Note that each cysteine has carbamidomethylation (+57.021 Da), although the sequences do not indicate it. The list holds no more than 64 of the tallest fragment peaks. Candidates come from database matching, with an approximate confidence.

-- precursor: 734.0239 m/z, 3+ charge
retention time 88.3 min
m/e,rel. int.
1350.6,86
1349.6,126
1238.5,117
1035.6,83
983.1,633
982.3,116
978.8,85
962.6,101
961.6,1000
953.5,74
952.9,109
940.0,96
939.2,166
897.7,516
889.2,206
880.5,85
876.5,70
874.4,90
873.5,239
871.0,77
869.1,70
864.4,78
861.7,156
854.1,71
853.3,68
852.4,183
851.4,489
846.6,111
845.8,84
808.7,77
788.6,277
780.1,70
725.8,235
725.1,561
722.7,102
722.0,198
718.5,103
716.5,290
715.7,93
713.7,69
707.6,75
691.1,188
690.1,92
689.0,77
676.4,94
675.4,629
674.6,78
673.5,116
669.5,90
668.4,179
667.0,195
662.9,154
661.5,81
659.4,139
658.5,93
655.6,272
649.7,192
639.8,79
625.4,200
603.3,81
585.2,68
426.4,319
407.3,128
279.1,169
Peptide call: VHIEVLDENDNAPEFAKPY (prob. 90%)
Formula: C99H146N24O33
Precursor error: +0.7 ppm
Cleavages seen: 6 of 18
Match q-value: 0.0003
Source protein: Cadherin-5 (CDH5, P33151)
Species: Homo sapiens
Order not shown by the fragments: V1-H2, I3-N11, P13-E14, F15-A16, P18-Y19
Assigned peaks:
279.1: y2
407.3: y3
426.4: y7(2+)
625.4: y5
639.8: b11(2+)
675.4: b12(2+)
689.0: y12-H2O(2+)
788.6: b14(2+)
851.4: y7
852.4: y7 M+1
861.7: y15(2+) or b15(2+)
897.7: b16(2+)
961.6: b17(2+)
982.3: y17(2+)
1349.6: b12
1350.6: b12 M+1

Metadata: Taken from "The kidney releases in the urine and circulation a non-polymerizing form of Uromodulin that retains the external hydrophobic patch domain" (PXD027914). The biological material was derived from Homo sapiens. Conditions of this sample: method: Orbitrap Fusion Lumos, chymotrypsin digest, CID. Digestion protease: chymotrypsin. Fragmentation = CID. Fragment m/z values are accurate only to about 0.5.